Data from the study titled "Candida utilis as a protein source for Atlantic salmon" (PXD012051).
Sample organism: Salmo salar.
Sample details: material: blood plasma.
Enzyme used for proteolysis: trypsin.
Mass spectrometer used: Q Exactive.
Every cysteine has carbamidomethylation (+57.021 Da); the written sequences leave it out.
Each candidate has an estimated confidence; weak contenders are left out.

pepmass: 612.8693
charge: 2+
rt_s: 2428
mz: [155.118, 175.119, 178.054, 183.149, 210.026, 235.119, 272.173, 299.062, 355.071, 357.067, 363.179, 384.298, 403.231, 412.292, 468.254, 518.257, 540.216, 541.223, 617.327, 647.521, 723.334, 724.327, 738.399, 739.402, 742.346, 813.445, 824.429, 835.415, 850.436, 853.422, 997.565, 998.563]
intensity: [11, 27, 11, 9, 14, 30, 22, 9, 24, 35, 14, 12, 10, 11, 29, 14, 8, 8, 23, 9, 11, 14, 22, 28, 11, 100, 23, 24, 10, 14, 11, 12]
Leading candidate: KVALPVVDQQK
Match confidence: 0.99
Mass error: +0.2 ppm
Cleavages seen: 5 of 10
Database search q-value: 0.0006
Protein: Coagulation factor IX-like (LOC106612366, A0A1S3SX40)
Taxon: Salmo salar
Order not fixed by the main ion series: K1-V2, A3-L4, P5-V6, Q9-K11
Peak labels: 384.298 a4 | 403.231 y3 | 412.292 b4 | 518.257 y4 | 617.327 y5 | 813.445 y7 | 997.565 y9 | 998.563 y9 iso1